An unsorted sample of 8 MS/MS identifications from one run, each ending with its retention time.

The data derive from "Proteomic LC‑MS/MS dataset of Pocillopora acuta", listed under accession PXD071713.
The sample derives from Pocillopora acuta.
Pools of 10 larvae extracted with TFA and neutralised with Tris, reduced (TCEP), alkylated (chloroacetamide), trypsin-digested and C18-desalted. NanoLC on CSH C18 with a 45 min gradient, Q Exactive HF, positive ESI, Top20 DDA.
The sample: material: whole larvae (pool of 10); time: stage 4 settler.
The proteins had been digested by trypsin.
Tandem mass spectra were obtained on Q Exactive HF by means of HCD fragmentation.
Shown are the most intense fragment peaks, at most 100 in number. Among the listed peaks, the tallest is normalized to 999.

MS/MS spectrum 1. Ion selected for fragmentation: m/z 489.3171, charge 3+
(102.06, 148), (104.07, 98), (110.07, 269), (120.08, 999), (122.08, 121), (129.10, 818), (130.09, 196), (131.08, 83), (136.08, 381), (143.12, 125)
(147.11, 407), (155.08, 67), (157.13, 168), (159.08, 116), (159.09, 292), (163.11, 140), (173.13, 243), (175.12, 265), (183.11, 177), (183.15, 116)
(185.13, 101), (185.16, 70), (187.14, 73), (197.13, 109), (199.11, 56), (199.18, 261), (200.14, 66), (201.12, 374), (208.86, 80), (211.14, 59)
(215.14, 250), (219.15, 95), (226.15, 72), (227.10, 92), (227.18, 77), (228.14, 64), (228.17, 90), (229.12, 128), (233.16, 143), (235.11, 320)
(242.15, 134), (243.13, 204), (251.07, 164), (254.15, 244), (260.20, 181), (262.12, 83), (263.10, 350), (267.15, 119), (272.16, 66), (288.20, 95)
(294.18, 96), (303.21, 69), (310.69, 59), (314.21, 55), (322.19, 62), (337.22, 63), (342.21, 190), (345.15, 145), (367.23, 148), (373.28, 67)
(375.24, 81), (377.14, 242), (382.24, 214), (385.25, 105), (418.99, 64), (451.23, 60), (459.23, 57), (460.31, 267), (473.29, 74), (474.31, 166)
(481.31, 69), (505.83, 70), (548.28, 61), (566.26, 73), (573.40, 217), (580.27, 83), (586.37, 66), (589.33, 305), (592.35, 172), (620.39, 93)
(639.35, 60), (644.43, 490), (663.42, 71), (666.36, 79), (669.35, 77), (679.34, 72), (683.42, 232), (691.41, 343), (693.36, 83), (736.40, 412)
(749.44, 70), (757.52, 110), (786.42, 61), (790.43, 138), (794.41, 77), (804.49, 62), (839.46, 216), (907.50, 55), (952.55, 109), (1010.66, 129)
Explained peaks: 147.11 [y1], 260.20 [y2], 373.28 [y3], 187.14 [y3 2+], 460.31 [y4], 573.40 [y5], 644.43 [y6], 757.52 [y7], 1010.66 [y10], 505.83 [y10 2+], 229.12 [b2], 129.10 [y1-H2O], 130.09 [y1-NH3], 314.21 [y6-NH3 2+], 592.35 [b6-H2O], 691.41 [b7-H2O], 804.49 [b8-H2O], 102.06 [a1], 201.12 [a2], 254.15 [int PGV], 272.16 [int AIS], 367.23 [int PGVI], 382.24 [int VKPG]
Possible identities:
1. EVVKPGVIAISLIK	confident
Retention time: 37.8 min

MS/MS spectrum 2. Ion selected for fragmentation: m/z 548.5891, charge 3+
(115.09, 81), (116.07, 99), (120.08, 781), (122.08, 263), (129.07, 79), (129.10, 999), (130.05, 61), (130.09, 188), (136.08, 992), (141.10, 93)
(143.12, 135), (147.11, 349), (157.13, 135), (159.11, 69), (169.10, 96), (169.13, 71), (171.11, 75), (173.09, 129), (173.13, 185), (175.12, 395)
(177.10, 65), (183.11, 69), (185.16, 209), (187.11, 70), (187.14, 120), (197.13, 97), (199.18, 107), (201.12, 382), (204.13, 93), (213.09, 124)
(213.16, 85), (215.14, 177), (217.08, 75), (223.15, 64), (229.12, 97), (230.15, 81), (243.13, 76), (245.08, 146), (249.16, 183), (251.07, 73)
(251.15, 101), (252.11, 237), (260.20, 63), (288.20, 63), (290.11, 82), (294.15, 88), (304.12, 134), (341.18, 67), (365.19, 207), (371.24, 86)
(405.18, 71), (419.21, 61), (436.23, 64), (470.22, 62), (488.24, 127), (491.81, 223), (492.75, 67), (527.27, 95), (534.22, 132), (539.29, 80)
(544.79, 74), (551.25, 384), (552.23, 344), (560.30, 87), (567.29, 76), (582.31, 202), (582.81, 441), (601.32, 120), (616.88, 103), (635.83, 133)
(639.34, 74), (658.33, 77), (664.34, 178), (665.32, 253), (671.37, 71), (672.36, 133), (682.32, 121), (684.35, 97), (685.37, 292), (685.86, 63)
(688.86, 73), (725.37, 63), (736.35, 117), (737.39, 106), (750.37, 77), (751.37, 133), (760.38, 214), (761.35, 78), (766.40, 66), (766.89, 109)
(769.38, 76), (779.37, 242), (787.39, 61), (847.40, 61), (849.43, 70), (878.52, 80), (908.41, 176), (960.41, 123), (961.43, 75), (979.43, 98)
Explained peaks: 147.11 [y1], 294.15 [y2], 552.23 [y4], 665.32 [y5], 736.35 [y6], 252.11 [b2], 365.19 [b3], 436.23 [b4], 551.25 [b5], 664.34 [b6], 779.37 [b7], 908.41 [b8], 129.10 [y1-H2O], 130.09 [y1-NH3], 230.15 [y2-CH4SO], 405.18 [y3-H2O], 488.24 [y4-CH4SO], 534.22 [y4-H2O], 601.32 [y5-CH4SO], 419.21 [b4-NH3], 761.35 [b7-H2O], 961.43 [b9-H2O], 751.37 [a7]
Possible identities:
1. NHIADIDEAIEEM[Oxidation]K	confident
Retention time: 26.5 min

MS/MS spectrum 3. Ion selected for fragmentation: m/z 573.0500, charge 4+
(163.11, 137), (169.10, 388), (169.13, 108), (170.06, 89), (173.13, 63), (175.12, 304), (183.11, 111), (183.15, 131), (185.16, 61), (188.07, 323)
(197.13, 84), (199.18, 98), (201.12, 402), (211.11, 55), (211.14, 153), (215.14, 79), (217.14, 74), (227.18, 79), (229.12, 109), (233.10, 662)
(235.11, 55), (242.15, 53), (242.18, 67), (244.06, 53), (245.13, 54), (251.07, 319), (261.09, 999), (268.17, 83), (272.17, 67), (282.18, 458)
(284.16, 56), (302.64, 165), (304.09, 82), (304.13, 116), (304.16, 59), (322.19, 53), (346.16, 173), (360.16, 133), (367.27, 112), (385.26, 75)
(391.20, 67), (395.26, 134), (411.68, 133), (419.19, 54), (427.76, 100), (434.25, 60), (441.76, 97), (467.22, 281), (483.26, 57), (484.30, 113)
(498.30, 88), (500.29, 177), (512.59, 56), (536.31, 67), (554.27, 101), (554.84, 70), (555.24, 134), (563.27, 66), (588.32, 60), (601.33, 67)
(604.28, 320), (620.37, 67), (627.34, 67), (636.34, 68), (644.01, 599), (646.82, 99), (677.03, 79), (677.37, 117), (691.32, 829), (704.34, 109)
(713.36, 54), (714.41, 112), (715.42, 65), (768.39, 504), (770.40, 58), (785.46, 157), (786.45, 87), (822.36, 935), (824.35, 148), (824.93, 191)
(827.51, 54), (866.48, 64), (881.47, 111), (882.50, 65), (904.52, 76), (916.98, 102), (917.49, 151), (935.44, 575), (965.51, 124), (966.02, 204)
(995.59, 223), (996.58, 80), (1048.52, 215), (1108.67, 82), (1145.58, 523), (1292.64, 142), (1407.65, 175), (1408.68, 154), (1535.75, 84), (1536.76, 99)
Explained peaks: 175.12 [y1], 304.16 [y2], 467.22 [y3], 604.28 [y4], 302.64 [y4 2+], 691.32 [y5], 346.16 [y5 2+], 822.36 [y6], 411.68 [y6 2+], 935.44 [y7], 1048.52 [y8], 1145.58 [y9], 1292.64 [y10], 646.82 [y10 2+], 1407.65 [y11], 704.34 [y11 2+], 768.39 [y12 2+], 512.59 [y12 3+], 824.93 [y13 2+], 881.47 [y14 2+], 916.98 [y15 2+], 965.51 [y16 2+], 644.01 [y16 3+], 483.26 [y16 4+], 677.03 [y17 3+], 261.09 [b2], 360.16 [b3], 441.76 [b8 2+], 233.10 [a2], 169.10 [int PA], 169.13 [int VP-CO], 183.15 [int PL-CO], 197.13 [int VP], 199.18 [int LI-CO], 201.12 [int EV-CO], 211.11 [int EV-H2O], 211.14 [int PL], 217.14 [int FP-CO], 227.18 [int LI], 229.12 [int EV], 242.18 [int IK], 245.13 [int FP], 268.17 [int VPA], 282.18 [int PAL], 391.20 [int KDF], 395.26 [int PALI], 677.37 [y17 3+ isotope], 917.49 [y15 2+ isotope], 966.02 [y16 2+ isotope]
Possible identities:
1. MEVPALIKDFPLLMSHYER	confident
Retention time: 48.2 min

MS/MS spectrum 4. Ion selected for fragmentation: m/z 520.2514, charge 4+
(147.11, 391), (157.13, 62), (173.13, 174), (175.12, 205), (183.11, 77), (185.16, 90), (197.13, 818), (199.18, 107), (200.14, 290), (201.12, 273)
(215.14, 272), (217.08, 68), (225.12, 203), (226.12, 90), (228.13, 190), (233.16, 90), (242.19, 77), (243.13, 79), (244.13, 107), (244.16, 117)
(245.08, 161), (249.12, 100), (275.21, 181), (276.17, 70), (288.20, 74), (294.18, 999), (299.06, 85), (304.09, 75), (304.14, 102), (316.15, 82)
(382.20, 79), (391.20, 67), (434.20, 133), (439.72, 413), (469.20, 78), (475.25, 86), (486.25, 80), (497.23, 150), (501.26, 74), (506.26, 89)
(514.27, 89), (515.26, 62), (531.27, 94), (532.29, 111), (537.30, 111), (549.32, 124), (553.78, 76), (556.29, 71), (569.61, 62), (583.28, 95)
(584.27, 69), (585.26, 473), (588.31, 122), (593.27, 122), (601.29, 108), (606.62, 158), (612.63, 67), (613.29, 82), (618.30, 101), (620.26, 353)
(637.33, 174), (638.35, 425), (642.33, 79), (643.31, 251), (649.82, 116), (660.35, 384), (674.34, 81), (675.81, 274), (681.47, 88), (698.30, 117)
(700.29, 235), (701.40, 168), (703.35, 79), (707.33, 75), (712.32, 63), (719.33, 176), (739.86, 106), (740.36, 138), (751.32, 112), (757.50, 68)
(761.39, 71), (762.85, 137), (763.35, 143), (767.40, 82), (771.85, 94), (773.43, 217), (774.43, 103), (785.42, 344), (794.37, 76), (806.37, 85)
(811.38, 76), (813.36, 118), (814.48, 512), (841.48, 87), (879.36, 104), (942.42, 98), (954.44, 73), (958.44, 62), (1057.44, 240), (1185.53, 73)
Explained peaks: 147.11 [y1], 294.18 [y2], 506.26 [y4], 439.72 [y7 2+], 497.23 [y8 2+], 553.78 [y9 2+], 618.30 [y10 2+], 675.81 [y11 2+], 739.86 [y12 2+], 531.27 [y13 3+], 569.61 [y14 3+], 612.63 [y15 3+], 243.13 [b2], 276.17 [y2-H2O], 391.20 [y3-H2O], 225.12 [b2-H2O], 469.20 [b4-H2O], 954.44 [b8-H2O], 215.14 [a2], 316.15 [int IDS], 486.25 [int EDLK], 740.36 [y12 2+ isotope]
Possible identities:
1. ELEDLKDEIDSREPDFK	confident
Retention time: 30.0 min

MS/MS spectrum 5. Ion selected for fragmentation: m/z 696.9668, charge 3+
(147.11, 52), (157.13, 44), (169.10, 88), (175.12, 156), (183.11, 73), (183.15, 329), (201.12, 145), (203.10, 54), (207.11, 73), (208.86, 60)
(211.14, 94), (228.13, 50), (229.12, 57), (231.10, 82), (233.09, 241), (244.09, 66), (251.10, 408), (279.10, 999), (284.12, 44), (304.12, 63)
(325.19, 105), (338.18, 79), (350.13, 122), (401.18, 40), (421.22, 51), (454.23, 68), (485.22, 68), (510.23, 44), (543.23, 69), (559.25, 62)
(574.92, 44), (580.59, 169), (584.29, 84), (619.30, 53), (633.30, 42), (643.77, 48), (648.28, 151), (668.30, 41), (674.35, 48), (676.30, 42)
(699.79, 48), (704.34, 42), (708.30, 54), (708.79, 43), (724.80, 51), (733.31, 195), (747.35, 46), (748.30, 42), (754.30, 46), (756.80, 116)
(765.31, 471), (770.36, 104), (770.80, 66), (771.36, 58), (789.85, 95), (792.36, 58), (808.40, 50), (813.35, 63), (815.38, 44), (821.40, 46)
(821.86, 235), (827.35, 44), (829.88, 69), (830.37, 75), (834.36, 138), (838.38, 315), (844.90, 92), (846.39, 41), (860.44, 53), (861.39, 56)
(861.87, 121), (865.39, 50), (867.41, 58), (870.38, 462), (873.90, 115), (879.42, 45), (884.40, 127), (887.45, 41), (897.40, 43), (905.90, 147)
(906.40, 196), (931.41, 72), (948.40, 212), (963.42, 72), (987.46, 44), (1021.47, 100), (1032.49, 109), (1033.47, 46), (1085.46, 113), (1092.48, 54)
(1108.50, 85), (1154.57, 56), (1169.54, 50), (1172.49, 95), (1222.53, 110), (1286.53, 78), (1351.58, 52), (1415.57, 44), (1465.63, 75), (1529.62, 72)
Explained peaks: 175.12 [y1], 338.18 [y2], 485.22 [y3], 648.28 [y4], 834.36 [y5], 948.40 [y6], 1085.46 [y7], 543.23 [y7 2+], 1172.49 [y8], 1286.53 [y9], 643.77 [y9 2+], 1415.57 [y10], 708.30 [y10 2+], 1529.62 [y11], 765.31 [y11 2+], 821.86 [y12 2+], 870.38 [y13 2+], 580.59 [y13 3+], 905.90 [y14 2+], 963.42 [y15 2+], 279.10 [b2], 350.13 [b3], 421.22 [y3-CH4SO], 584.29 [y4-CH4SO], 770.36 [y5-CH4SO], 884.40 [y6-CH4SO], 1021.47 [y7-CH4SO], 1108.50 [y8-CH4SO], 1222.53 [y9-CH4SO], 1351.58 [y10-CH4SO], 676.30 [y10-CH4SO 2+], 699.79 [y10-NH3 2+], 1465.63 [y11-CH4SO], 733.31 [y11-CH4SO 2+], 756.80 [y11-NH3 2+], 789.85 [y12-CH4SO 2+], 813.35 [y12-NH3 2+], 838.38 [y13-CH4SO 2+], 861.87 [y13-NH3 2+], 873.90 [y14-CH4SO 2+], 251.10 [a2], 169.10 [int AP], 183.15 [int PI-CO], 211.14 [int PI], 228.13 [int IN], 244.09 [int NE], 284.12 [int DAP], 325.19 [int PIN], 454.23 [int PINE], 906.40 [y14 2+ isotope]
Possible identities:
1. YDAPINENSHNWYM[Oxidation]YR	confident
Retention time: 27.3 min

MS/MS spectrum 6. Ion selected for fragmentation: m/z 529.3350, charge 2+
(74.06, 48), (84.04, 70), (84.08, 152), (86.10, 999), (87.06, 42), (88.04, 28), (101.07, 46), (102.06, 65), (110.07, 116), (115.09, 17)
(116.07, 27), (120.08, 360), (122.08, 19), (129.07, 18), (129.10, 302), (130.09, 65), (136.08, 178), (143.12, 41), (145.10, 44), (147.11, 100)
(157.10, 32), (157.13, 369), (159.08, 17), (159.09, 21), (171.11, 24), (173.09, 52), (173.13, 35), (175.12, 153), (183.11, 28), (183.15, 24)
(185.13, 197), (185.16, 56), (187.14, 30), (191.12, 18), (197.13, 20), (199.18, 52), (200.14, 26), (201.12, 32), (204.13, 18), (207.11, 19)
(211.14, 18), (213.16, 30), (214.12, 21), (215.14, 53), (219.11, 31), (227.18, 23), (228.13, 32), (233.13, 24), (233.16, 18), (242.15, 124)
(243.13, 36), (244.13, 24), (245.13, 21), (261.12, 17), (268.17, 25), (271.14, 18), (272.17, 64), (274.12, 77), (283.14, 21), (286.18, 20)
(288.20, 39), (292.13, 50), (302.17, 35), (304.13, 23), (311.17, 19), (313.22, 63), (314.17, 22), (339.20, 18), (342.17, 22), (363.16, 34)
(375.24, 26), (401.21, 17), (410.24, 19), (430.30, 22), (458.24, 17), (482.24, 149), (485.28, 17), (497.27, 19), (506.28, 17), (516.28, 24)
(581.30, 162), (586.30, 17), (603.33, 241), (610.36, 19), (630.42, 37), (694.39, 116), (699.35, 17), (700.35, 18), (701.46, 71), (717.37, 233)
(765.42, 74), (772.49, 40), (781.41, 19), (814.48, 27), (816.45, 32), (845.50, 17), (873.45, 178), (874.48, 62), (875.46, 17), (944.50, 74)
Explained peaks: 147.11 [y1], 430.30 [y4], 630.42 [y6], 701.46 [y7], 772.49 [y8], 185.13 [b2], 286.18 [b3], 129.10 [y1-H2O], 130.09 [y1-NH3], 268.17 [b3-H2O], 339.20 [b4-H2O], 410.24 [b5-H2O], 610.36 [b7-H2O], 157.13 [a2], 244.13 [int TAA], 74.06 [immonium T], 84.08 [immonium K-NH3], 86.10 [immonium L/I]
Possible identities:
1. AITAATVALVK	confident
Probable second peptide in the scan: LAGVNPMSLR, 2+, precursor 529.29. Ions: 175.12 [y1], 242.15 [b3], 288.20 [y2], 375.24 [y3], 506.28 [y4], 603.33 [y5], 717.37 [y6], 944.50 [y9]
Retention time: 30.1 min

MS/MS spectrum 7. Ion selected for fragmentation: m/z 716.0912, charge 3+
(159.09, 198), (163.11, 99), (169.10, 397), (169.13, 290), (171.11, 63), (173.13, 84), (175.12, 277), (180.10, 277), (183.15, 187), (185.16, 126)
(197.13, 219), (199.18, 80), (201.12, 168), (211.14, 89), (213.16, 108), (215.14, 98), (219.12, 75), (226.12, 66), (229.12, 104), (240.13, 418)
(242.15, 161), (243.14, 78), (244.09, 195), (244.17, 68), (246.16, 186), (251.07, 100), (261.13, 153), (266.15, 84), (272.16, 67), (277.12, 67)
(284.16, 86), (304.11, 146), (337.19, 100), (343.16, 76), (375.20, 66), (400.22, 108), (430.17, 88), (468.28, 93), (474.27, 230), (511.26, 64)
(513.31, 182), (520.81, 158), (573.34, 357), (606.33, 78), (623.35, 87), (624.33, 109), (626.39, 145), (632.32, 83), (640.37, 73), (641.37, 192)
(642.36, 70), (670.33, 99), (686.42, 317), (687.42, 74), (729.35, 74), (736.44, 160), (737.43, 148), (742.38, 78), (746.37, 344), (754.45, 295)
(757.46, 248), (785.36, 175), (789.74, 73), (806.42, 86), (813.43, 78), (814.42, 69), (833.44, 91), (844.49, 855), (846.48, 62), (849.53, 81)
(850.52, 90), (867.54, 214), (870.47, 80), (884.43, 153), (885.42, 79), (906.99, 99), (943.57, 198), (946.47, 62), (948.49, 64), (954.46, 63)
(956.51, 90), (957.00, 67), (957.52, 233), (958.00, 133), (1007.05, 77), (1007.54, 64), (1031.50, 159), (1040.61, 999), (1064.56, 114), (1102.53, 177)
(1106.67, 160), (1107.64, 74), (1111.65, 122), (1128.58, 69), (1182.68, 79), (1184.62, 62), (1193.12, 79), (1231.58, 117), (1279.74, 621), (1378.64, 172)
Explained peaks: 175.12 [y1], 246.16 [y2], 375.20 [y3], 474.27 [y4], 573.34 [y5], 686.42 [y6], 757.46 [y7], 844.49 [y8], 943.57 [y9], 1040.61 [y10], 520.81 [y10 2+], 1111.65 [y11], 1182.68 [y12], 1279.74 [y13], 640.37 [y13 2+], 242.15 [b2], 400.22 [b4], 513.31 [b5], 641.37 [b6], 754.45 [b7], 867.54 [b8], 1106.67 [b11], 623.35 [b6-H2O], 624.33 [b6-NH3], 736.44 [b7-H2O], 850.52 [b8-NH3], 169.10 [int PA], 169.13 [int PV-CO], 171.11 [int GL], 183.15 [int IP-CO], 185.16 [int LV-CO], 197.13 [int PV], 201.12 [int VE-CO], 211.14 [int IP], 213.16 [int LV], 229.12 [int VE], 240.13 [int PAA], 266.15 [int PVS-H2O], 284.16 [int PVS], 337.19 [int PAAP], 468.28 [int PVSAL]
Possible identities:
1. LQTGLQLIPAAPVSALVVEAR	confident
Retention time: 49.0 min

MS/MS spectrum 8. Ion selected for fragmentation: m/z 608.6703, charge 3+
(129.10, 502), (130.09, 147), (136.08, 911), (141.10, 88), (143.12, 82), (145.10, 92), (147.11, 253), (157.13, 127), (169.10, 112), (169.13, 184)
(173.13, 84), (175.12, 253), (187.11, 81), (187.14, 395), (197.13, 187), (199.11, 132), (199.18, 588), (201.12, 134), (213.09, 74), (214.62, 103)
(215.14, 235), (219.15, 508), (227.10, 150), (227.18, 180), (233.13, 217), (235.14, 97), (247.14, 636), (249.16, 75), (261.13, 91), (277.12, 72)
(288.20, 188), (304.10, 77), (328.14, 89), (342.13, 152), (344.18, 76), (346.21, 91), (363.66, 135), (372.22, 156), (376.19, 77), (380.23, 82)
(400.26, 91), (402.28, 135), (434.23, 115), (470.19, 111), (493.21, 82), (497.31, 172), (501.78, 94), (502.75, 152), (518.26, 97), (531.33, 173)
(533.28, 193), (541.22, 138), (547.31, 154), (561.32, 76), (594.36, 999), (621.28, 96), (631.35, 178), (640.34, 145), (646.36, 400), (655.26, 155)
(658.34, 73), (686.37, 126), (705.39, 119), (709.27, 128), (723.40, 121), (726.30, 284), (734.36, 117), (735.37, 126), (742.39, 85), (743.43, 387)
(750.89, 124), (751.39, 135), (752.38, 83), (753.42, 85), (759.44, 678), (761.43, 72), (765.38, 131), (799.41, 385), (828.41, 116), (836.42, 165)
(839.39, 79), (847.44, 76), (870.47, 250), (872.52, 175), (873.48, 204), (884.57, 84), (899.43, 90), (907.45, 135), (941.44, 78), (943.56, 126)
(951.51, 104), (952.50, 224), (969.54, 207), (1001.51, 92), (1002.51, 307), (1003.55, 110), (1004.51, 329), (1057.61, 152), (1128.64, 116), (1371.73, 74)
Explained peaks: 147.11 [y1], 402.28 [y3], 531.33 [y4], 646.36 [y5], 759.44 [y6], 380.23 [y6 2+], 872.52 [y7], 943.56 [y8], 1057.61 [y9], 1128.64 [y10], 1371.73 [y12], 686.37 [y12 2+], 750.89 [y13 2+], 799.41 [y14 2+], 533.28 [y14 3+], 227.18 [b2], 129.10 [y1-H2O], 130.09 [y1-NH3], 847.44 [y15-NH3 2+], 199.18 [a2], 342.13 [int PED], 470.19 [int PEDQ], 541.22 [int PEDQA], 751.39 [y13 2+ isotope]
Possible identities:
1. LLPEDQANAILDEVRK	fairly confident
Retention time: 36.1 min